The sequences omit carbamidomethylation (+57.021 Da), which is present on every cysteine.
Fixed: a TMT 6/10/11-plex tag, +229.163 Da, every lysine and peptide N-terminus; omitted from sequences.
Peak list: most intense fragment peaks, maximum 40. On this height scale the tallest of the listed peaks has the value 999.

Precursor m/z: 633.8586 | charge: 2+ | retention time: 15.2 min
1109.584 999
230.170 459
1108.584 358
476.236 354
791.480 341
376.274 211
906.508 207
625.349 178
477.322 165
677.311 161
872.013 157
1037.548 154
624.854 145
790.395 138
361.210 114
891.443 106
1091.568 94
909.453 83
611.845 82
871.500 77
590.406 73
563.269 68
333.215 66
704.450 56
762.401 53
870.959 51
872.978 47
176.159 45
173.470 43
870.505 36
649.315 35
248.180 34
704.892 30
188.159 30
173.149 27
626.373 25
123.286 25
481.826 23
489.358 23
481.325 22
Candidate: MDSNLTK (confident, 99%)
Mods: only the fixed ones
Theoretical neutral mass: 1265.7055 Da
Intensity explained: 54%
Cleavages seen: 6 of 6
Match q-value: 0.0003
Taxon: Chaetomium thermophilum
Observed mass: 1265.703 Da
Order taken from the database: none
Marked peaks:
1109.584 999 (?)
230.170 459 (intact tag)
1108.584 358 (?)
476.236 354 (b2)
791.480 341 (y5)
376.274 211 (y1)
906.508 207 (y6)
625.349 178 (parent-NH3²⁺)
477.322 165 (y2)
677.311 161 (b4)
872.013 157 (?)
1037.548 154 (?)
624.854 145 (parent-H2O²⁺)
790.395 138 (b5)
361.210 114 (b1)
891.443 106 (b6)
1091.568 94 (?)
909.453 83 (?)
611.845 82 (?)
871.500 77 (?)
590.406 73 (y3)
563.269 68 (b3)
333.215 66 (a1)
704.450 56 (y4)
762.401 53 (a5)
870.959 51 (?)
872.978 47 (?)
176.159 45 (?)
173.470 43 (?)
870.505 36 (?)
649.315 35 (a4)
248.180 34 (?)
704.892 30 (?)
188.159 30 (?)
173.149 27 (?)
626.373 25 (?)
123.286 25 (?)
481.826 23 (?)
489.358 23 (?)
481.325 22 (?)

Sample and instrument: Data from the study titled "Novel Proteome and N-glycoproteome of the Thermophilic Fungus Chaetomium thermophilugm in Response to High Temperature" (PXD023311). organism=Thermochaetoides thermophila. Sample details: strain: CGMCC 3.17990; material: mycelium; medium: CCM medium; time: 3 days growth; temperature: 30, 50 and 55 °C mixed in one TMT set; fraction: 4. Cleavage enzyme: trypsin. Instrument = Q Exactive Plus; fragmentation = HCD.